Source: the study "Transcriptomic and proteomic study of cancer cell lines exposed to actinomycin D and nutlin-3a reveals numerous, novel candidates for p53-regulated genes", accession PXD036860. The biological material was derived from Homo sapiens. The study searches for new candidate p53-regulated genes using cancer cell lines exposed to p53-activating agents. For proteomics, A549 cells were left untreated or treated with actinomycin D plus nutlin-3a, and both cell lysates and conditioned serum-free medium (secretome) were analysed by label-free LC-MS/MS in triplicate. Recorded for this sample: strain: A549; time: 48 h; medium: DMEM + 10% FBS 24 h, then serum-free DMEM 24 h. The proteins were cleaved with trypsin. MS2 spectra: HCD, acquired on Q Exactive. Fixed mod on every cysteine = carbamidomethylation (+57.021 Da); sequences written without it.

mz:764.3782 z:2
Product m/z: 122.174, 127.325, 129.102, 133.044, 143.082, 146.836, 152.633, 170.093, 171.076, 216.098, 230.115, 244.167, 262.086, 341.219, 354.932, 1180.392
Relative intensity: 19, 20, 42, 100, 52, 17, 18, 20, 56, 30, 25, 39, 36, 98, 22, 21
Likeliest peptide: VLQDFFDANAYPK (uncertain)
Peak identities:
y2	244.167
b3	341.219
y1-H2O	129.102